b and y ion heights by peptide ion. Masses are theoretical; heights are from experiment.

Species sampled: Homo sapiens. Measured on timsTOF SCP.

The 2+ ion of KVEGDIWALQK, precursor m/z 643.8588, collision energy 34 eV
228.171	35	b2
275.171	17	y2
388.255	18	y3
459.293	27	y4
529.262	34	b5
642.346	30	b6
645.372	35	y5
758.456	43	y6
828.425	32	b7
873.483	33	y7
899.462	100	b8
930.504	71	y8
1012.546	24	b9
1059.547	4	y9
1140.605	25	b10
1158.615	28	y10

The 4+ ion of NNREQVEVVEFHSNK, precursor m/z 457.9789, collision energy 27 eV
261.156	80	y2
321.651	75	b5^2+
348.188	48	y3
385.194	46	b3
430.717	36	y7^2+
435.707	52	b7^2+
480.251	76	y8^2+
485.241	34	b8^2+
485.247	52	y4
514.237	100	b4
632.315	49	y5
642.295	46	b5
672.831	51	b11^2+
741.360	40	b12^2+
741.364	52	b6
761.358	56	y6
860.426	48	y7
959.495	12	y8
1088.537	16	y9

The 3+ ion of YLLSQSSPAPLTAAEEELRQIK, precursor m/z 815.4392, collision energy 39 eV
277.155	60	b2
388.255	57	y3
390.239	77	b3
544.357	38	y4
593.825	100	y10^2+
605.329	66	b5
749.417	74	y13^2+
779.393	98	b7
833.462	95	y15^2+
876.978	78	y16^2+
915.526	32	y7
920.494	67	y17^2+
984.523	64	y18^2+
1028.039	71	y19^2+
1084.582	35	y20^2+
1115.605	43	y9

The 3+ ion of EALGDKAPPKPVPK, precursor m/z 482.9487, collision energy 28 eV
343.234	60	y3
440.287	61	y4
481.313	100	y9^2+
659.398	55	y13^2+
665.434	76	y6
762.487	69	y7
833.524	38	y8

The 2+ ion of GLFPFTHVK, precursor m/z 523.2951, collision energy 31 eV
246.181	29	y2
318.181	40	b3
383.240	29	y3
484.288	72	y4
631.356	48	y5
663.350	19	b6
728.409	100	y6
800.409	8	b7
875.477	45	y7

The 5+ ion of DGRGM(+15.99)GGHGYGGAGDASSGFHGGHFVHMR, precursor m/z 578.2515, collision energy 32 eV
306.159	42	y2
421.172	44	b9^2+
443.218	66	y3
502.704	27	b10^2+
531.215	60	b11^2+
539.262	48	y9^2+
542.287	23	y4
559.725	14	b12^2+
590.235	31	b6
595.244	85	b13^2+
647.257	32	b7
681.268	28	b15^2+
684.823	40	y12^2+
689.355	30	y5
728.339	100	y13^2+
763.857	55	y14^2+
841.337	31	b9
849.881	59	y16^2+
883.436	21	y7
940.457	19	y8
942.421	30	y19^2+

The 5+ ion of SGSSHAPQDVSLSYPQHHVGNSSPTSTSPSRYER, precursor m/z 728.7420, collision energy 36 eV
434.183	100	b9^2+
456.184	61	b5
483.717	96	b10^2+
527.221	73	b6
527.233	83	b11^2+
583.775	6	b12^2+
640.815	71	y11^2+
752.332	6	b8
862.914	66	y16^2+
867.359	74	b9
931.443	91	y17^2+

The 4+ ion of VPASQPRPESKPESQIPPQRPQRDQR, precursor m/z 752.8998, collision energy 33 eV
268.166	46	b3
303.178	58	y2
589.320	100	b11^2+
639.345	66	y10^2+
867.953	96	y14^2+
916.480	18	y15^2+
962.505	44	b9